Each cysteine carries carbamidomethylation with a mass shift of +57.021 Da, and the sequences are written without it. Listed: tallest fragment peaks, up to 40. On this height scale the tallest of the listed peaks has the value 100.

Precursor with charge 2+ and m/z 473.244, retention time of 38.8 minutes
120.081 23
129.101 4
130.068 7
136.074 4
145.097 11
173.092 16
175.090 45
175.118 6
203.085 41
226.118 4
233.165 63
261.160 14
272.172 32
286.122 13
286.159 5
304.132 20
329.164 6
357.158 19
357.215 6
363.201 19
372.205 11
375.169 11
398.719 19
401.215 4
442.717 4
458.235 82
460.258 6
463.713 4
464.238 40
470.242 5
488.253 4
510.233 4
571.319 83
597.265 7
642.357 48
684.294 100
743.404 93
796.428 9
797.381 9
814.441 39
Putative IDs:
* MATALGEPR: 99%
Modified residues: none | Theoretical neutral mass: 944.4750 Da | Matched intensity: 73% | Taxon: Schizosaccharomyces pombe | Observed mass: 944.473 Da | Stretches of unproven order: none
Assignments: 743.404 y7; 571.319 y5; 458.235 y4; 642.357 y6; 175.090 a2; 203.085 b2; 464.238 precursor-H2O 2+; 814.441 y8; 272.172 y2; 304.132 b3; 363.201 y7-H2O 2+; 357.158 b4-H2O; 398.719 y8-H2O 2+; 173.092 AT internal; 286.122 b3-H2O; 372.205 y7 2+; 145.097 AT-CO internal; 375.169 b4; 796.428 y8-H2O; 460.258 a5; 175.118 y1; 357.215 ATAL internal; 470.242 b5-H2O; 401.215 y3; 488.253 b5

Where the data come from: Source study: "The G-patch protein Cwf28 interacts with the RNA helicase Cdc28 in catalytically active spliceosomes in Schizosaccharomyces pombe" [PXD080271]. The sample analysed here came from Schizosaccharomyces pombe. The study asks which proteins associate with the essential fission yeast G-patch protein Cwf28, to place it within the spliceosome. Native Cwf28-containing complexes were isolated by tandem affinity purification from a TAP-tagged strain and identified by LC-MS/MS. Two biological replicates were each measured in technical duplicate, with no control pulldown. Conditions of this sample: strain: h- cwf28-TAP::KanMX4; genotype: Cwf28 C-terminally TAP-tagged; material: tandem affinity purification eluate from cells; treatment: bait: Cwf28-TAP; medium: YE + 5S, 32 °C; extract: tandem affinity purification, tryptic digest. Enzyme: trypsin. Spectra from LTQ Orbitrap Elite, fragmentation method HCD.